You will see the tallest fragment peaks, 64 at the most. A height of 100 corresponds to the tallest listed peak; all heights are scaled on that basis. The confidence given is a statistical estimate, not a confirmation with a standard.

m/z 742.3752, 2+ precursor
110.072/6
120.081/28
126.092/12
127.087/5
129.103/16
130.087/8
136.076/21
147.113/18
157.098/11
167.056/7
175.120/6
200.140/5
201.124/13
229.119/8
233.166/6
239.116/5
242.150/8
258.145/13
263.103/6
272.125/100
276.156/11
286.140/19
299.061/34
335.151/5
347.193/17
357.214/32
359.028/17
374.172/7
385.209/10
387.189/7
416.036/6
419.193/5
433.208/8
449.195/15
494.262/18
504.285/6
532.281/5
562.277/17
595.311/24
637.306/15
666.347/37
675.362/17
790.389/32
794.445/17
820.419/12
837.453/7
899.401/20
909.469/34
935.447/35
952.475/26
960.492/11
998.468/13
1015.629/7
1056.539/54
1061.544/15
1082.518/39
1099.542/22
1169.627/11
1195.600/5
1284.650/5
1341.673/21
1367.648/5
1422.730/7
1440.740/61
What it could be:
* VGDLFDK(+43.01)ATFAEK	90%
Modified residues: carbamylation on K7
Elemental formula: C67H102N16O22
Mass error: +0.3 ppm
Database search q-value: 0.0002
From protein: Adenylosuccinate synthetase (purA, A0A144JD77)
Location: 163-175
Precursor neutral mass: 1482.736 Da
Fragment matches: b3 at 272.13, y9-NH3 at 1082.52, y6 at 666.35, y8-NH3 at 935.45, a4 at 357.21, imm F at 120.08, y8 at 952.48, y5 at 595.31, y9 at 1099.54, internal-GDL at 286.14, y1 at 147.11, y4 at 494.26, y3 at 347.19, a2 at 129.10, y2-H2O at 258.15, internal-DL-CO at 201.12, y7-NH3 at 820.42, y2 at 276.16, b2 at 157.10, b4 at 385.21, internal-DL at 229.12, internal-GDLF at 433.21, y1-NH3 at 130.09, y7 at 837.45, internal-FD at 263.10, a5 at 504.29, y12-NH3 at 1367.65, b5 at 532.28, y10-NH3 at 1195.60

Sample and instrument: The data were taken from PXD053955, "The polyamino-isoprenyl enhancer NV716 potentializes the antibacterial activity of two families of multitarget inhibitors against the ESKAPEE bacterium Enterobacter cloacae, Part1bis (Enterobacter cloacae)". Organism(s): Enterobacter cloacae. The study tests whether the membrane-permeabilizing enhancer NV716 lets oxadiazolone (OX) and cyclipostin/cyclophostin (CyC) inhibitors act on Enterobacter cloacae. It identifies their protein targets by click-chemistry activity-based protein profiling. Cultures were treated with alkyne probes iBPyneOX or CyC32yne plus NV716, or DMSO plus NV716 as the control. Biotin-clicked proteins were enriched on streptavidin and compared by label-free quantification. The sample: strain: ATCC 23355; material: cell lysate; extract: streptavidin enrichment of click-labelled proteins. Proteins were cut into peptides with trypsin. The data come from Q Exactive Plus. Fragment peaks have been charge-reduced to 1+ wherever their charge could be determined.